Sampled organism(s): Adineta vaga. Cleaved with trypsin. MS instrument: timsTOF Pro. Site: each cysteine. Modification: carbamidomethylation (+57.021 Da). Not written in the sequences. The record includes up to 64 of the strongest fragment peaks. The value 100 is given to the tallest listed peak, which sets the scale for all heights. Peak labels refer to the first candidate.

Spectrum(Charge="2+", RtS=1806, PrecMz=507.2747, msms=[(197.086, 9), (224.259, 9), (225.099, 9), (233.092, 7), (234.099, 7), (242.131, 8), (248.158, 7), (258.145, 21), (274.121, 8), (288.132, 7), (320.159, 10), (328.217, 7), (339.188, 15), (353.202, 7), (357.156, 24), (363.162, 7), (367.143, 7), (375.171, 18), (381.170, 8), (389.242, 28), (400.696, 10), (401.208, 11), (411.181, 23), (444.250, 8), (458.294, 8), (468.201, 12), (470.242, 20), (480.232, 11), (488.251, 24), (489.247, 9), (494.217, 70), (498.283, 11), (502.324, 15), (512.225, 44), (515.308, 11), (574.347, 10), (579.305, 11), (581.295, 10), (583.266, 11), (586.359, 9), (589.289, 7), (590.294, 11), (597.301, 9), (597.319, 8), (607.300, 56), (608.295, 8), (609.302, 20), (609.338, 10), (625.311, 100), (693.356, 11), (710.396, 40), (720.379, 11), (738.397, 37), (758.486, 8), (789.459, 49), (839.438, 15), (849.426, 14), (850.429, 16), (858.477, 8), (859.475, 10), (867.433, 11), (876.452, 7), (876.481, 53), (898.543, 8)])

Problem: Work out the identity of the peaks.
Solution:
389.242 → y3
502.324 → y4
789.459 → y6
876.481 → y7
225.099 → b2
411.181 → b3
512.225 → b4
625.311 → b5
738.397 → b6
867.433 → b7
258.145 → y2-H2O
858.477 → y7-H2O
494.217 → b4-H2O
607.300 → b5-H2O
720.379 → b6-H2O
849.426 → b7-H2O
597.319 → a5
710.396 → a6
839.438 → a7
274.121 → int SW
357.156 → int SWT-H2O
375.171 → int SWT
488.251 → int SWTL

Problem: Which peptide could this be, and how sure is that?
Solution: HSWTLLEK (confidence 99%)

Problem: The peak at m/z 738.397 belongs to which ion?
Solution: The ion b6 gives the peak at m/z 738.397; it corresponds to the first 6 residues (HSWTLL), charge 1+.

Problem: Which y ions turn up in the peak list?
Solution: y3, y4, y6 and y7.